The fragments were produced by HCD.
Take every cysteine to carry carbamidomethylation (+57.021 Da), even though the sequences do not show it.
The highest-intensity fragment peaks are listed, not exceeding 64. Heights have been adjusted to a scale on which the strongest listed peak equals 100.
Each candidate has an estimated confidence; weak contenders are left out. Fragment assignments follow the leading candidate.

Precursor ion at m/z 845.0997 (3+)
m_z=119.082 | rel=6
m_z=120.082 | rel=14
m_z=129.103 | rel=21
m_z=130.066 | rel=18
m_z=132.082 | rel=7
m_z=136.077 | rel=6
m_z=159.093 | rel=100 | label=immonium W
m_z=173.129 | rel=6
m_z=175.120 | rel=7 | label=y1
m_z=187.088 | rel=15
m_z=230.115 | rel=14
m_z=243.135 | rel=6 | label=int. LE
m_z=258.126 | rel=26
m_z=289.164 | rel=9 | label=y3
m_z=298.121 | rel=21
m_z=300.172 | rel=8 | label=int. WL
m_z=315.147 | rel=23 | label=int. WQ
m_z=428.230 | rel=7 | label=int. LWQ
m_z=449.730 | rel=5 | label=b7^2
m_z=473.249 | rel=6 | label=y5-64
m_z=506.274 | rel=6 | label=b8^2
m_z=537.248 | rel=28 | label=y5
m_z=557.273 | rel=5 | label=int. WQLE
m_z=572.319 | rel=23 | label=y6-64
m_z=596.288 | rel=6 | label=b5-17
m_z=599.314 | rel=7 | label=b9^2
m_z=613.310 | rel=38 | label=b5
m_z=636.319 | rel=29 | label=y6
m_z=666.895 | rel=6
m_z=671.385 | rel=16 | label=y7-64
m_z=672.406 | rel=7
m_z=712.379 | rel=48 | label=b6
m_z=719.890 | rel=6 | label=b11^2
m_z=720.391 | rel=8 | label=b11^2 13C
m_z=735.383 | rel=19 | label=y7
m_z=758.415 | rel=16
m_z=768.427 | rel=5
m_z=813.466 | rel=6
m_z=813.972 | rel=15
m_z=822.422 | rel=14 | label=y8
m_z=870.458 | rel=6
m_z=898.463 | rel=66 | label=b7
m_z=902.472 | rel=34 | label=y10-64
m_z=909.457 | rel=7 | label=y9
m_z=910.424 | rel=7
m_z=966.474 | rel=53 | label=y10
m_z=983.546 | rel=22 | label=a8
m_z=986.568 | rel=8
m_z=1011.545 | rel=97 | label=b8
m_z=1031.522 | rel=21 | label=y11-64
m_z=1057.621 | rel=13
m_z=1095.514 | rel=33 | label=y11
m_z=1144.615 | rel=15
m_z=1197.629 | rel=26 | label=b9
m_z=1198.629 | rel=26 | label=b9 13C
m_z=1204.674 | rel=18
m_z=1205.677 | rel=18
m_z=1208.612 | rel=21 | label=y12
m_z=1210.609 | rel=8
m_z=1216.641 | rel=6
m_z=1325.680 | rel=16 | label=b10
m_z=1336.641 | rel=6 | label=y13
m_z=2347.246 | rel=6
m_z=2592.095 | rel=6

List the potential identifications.
RQNVDVWLWQLEGSSVVTM(ox)GGR
ID confidence: 99%
Other contenders: nothing close

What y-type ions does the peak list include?
y1, y3, y5, y6, y7, y8, y9, y10, y11, y12 and y13.

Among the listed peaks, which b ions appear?
b5, b6, b7, b8, b9, b10 and b11.

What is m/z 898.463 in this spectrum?
The peak at m/z 898.463 is the ion b7, which here means the first 7 residues (RQNVDVW), charge 1+.

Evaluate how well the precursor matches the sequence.
Theoretical m/z 845.0921; mass error +9.0 ppm.